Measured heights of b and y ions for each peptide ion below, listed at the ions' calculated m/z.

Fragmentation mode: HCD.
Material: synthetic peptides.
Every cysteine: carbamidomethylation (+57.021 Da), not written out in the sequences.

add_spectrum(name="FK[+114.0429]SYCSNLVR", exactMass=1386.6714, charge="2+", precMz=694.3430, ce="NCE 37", m_z=[175.119, 274.187, 387.271, 390.214, 477.246, 501.314, 588.346, 748.377, 911.440, 998.472, 1240.610], h=[16, 4, 2, 5, 3, 2, 8, 17, 26, 100, 3], annotation=["y1", "y2", "y3", "b2", "b3", "y4", "y5", "y6", "y7", "y8", "y9"])

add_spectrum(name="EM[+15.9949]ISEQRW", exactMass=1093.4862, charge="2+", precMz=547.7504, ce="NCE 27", m_z=[205.097, 277.085, 361.198, 390.169, 409.711, 483.229, 489.257, 618.299, 705.331, 818.416], h=[38, 22, 10, 6, 5, 5, 23, 23, 100, 59], annotation=["y1", "b2", "y2", "b3", "y6^2", "y7^2", "y3", "y4", "y5", "y6"])

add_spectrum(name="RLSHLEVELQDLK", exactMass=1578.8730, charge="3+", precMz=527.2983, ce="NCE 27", m_z=[147.113, 247.645, 260.197, 304.187, 357.224, 368.709, 375.224, 418.243, 422.742, 482.764, 494.283, 503.282, 539.306, 543.806, 603.336, 607.367, 612.335, 616.366, 660.849, 712.393, 717.391, 736.410, 745.409, 835.478, 844.477, 964.521, 973.520, 1077.605, 1086.604, 1320.691], h=[17, 23, 61, 26, 3, 100, 8, 33, 4, 45, 77, 10, 20, 5, 11, 11, 1, 20, 89, 1, 4, 15, 34, 7, 45, 10, 34, 4, 3, 2], annotation=["y1", "b4^2", "y2", "b5^2", "b3", "b6^2", "y3", "b7^2", "y7^2", "b8^2", "b4", "y4", "b9^2", "y9^2", "b10^2", "b5", "y10^2", "y5", "b11^2", "y12^2", "b12^2", "b6", "y6", "b7", "y7", "b8", "y8", "b9", "y9", "b11"])

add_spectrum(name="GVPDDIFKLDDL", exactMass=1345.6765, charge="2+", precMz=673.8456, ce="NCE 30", m_z=[132.102, 157.097, 247.129, 595.801, 603.335, 750.403, 863.487, 978.514, 1093.541, 1190.594], h=[4, 3, 3, 100, 4, 10, 2, 5, 4, 7], annotation=["y1", "b2", "y2", "y10^2", "y5", "y6", "y7", "y8", "y9", "y10"])

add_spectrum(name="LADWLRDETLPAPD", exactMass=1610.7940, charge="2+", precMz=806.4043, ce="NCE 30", m_z=[231.098, 302.135, 399.187, 512.271, 550.772, 599.319, 755.420, 870.447, 999.489, 1100.537, 1213.621, 1381.711], h=[100, 3, 15, 2, 1, 1, 1, 1, 2, 8, 28, 24], annotation=["y2", "y3", "y4", "y5", "b9^2", "b5", "b6", "b7", "b8", "b9", "b10", "b12"])

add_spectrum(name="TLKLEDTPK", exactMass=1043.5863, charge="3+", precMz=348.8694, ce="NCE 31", m_z=[147.113, 215.139, 244.166, 343.234, 345.213, 401.221, 415.735, 456.318, 460.240, 472.277, 589.283, 700.388, 702.367, 830.462], h=[38, 8, 100, 6, 27, 2, 51, 6, 13, 14, 27, 5, 98, 15], annotation=["y1", "b2", "y2", "b3", "y3", "b7^2", "y7^2", "b4", "y4", "y8^2", "y5", "b6", "y6", "y7"])

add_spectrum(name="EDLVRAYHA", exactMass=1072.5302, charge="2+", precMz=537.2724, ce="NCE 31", m_z=[227.114, 245.077, 358.161, 390.177, 415.238, 472.751, 492.749, 613.330, 617.315, 684.367, 716.384, 847.431, 944.495], h=[43, 18, 7, 7, 43, 14, 57, 7, 14, 14, 14, 100, 7], annotation=["y2", "b2", "b3", "y3", "y7^2", "y8^2", "b8^2", "b5", "y5", "b6", "y6", "b7", "y8"])

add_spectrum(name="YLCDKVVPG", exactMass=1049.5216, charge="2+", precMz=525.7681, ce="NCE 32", m_z=[173.092, 250.166, 272.160, 277.155, 437.185, 552.212, 614.351, 680.307, 774.381, 779.376, 878.444, 887.466], h=[100, 3, 3, 8, 5, 5, 2, 8, 8, 24, 23, 1], annotation=["y2", "y5^2", "y3", "b2", "b3", "b4", "y6", "b5", "y7", "b6", "b7", "y8"])

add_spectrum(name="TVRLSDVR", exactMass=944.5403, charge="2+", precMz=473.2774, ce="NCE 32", m_z=[175.119, 201.123, 274.187, 357.224, 476.246, 589.330, 672.367, 771.436], h=[9, 3, 100, 3, 1, 3, 78, 2], annotation=["y1", "b2", "y2", "b3", "y4", "y5", "b6", "b7"])